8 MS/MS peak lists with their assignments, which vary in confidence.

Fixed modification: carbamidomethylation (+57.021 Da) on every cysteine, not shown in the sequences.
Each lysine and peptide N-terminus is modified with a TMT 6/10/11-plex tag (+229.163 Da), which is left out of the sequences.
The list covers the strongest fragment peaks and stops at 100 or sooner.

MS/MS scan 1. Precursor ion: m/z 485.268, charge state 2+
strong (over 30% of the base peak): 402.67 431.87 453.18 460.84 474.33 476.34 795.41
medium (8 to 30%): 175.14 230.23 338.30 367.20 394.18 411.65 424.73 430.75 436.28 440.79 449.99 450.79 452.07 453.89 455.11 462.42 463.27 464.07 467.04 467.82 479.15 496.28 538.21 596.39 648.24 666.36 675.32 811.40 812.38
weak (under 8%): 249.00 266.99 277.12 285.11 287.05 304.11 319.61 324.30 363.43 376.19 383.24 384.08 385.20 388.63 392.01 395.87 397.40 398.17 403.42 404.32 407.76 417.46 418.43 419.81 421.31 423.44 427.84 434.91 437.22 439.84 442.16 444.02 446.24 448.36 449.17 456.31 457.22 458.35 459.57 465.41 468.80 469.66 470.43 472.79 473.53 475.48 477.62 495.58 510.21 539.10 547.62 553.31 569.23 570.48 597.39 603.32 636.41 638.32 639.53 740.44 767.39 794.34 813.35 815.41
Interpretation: unidentified

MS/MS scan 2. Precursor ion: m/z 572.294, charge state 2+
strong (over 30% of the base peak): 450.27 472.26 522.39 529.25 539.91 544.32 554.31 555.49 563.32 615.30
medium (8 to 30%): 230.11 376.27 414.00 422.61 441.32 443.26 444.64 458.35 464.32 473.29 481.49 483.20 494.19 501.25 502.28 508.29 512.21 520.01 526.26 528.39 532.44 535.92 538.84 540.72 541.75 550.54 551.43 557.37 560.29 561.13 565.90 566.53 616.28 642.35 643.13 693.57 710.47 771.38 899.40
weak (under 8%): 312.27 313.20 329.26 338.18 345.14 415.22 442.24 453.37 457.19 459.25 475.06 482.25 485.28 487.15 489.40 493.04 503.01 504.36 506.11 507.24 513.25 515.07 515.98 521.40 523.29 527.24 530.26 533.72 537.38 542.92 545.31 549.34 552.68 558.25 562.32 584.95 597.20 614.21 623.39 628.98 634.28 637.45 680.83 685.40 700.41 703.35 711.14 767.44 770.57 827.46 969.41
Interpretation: not identified

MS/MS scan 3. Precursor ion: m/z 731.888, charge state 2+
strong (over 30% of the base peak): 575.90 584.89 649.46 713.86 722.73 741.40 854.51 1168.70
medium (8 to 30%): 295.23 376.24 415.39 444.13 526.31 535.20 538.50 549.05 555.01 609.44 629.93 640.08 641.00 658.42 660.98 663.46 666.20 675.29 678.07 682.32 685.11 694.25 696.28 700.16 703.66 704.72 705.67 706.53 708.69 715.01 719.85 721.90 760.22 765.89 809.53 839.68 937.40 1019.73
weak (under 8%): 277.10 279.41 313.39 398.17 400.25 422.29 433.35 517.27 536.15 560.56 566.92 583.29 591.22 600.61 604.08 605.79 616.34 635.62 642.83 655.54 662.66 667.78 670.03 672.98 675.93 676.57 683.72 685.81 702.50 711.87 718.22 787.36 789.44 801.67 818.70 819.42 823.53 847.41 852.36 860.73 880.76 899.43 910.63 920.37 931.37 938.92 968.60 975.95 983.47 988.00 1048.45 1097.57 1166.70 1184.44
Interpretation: no confident match

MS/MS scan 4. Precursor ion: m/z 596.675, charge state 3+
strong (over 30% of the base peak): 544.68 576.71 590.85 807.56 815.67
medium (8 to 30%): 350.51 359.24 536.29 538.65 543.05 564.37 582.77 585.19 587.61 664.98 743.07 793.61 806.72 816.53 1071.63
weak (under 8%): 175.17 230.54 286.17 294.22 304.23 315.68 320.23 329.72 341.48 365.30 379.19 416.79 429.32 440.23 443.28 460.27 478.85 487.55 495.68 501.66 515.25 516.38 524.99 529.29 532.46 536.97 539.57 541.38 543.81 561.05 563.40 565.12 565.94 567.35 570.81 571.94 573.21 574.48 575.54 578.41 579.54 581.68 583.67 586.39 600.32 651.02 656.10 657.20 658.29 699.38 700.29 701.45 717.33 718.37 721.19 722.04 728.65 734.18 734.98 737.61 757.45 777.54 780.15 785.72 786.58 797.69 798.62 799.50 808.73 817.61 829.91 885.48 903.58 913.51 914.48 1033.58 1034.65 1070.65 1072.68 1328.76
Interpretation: no confident match

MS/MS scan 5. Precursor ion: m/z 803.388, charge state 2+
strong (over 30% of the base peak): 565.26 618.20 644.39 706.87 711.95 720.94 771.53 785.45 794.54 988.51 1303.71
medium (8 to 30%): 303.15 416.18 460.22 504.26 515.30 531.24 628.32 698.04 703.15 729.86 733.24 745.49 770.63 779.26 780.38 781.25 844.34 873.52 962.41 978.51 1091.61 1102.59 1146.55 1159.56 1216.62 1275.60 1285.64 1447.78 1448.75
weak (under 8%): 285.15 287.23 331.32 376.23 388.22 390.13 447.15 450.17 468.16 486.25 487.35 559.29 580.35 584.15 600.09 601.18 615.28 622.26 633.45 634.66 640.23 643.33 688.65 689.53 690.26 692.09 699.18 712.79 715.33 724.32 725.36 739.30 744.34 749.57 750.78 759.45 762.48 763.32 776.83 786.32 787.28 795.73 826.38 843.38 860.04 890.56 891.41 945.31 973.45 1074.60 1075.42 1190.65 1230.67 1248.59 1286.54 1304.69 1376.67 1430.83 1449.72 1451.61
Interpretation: no reliable match

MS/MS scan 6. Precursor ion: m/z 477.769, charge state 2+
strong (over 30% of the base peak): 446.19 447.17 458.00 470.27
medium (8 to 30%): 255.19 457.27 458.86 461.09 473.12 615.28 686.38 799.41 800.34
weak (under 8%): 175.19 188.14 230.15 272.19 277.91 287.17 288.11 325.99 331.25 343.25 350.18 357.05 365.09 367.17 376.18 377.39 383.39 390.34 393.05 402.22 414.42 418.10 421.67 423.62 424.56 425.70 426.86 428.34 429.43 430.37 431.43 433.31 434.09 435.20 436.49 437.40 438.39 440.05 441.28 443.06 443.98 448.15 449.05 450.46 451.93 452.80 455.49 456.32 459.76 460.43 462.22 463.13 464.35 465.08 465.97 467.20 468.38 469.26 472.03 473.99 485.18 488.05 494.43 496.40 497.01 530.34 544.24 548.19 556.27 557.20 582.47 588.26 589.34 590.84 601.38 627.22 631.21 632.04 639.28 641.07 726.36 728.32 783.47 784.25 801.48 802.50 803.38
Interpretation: unknown

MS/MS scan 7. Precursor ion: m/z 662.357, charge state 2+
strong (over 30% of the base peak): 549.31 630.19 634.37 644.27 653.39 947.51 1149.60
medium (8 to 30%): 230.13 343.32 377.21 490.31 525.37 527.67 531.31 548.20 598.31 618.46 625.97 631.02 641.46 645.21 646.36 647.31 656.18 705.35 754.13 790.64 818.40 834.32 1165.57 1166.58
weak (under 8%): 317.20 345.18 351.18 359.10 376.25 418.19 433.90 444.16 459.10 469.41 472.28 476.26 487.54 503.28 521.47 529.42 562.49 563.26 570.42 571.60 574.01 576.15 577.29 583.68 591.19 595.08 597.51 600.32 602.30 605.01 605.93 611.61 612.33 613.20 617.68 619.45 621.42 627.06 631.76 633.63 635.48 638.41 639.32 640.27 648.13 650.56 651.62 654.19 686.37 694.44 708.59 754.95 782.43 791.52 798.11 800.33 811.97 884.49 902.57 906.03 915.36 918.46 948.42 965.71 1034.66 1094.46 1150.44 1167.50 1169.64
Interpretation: FLSQIESDR [likely]
Peak labels: 359.10 y3-H2O | 377.21 b1 or y3 | 472.28 b2-H2O | 490.31 b2 | 549.31 a3 | 577.29 b3 | 602.30 y5-NH3 | 653.39 prec-H2O^2 | 705.35 b4 | 818.40 b5 | 834.32 y7 | 947.51 y8 or b6 | 1034.66 b7 | 1149.60 b8 | 1150.44 b8+i

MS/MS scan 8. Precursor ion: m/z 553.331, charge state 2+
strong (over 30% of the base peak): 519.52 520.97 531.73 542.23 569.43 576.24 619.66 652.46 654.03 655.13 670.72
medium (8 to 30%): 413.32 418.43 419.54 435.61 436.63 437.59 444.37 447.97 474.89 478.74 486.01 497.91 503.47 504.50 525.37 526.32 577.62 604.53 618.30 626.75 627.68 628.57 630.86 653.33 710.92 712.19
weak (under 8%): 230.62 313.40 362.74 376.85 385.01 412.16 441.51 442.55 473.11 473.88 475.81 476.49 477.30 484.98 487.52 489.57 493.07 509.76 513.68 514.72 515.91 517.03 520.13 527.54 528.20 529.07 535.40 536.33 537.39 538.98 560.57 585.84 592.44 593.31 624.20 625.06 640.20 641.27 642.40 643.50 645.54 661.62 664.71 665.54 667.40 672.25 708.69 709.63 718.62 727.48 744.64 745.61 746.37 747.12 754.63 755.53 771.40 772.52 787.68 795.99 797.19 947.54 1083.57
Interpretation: no reliable match

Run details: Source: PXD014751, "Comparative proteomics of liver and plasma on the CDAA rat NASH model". The sample comes from Rattus norvegicus. Sample details: strain: Han Wistar (RjHan:WI); time: 12 weeks on diet; diet: CDAA and CSAA animals mixed in one TMT plex. Digested with trypsin. Instrument: Orbitrap Fusion Lumos; fragmentation: CID. Expect fragment mass errors of up to 0.5 m/z.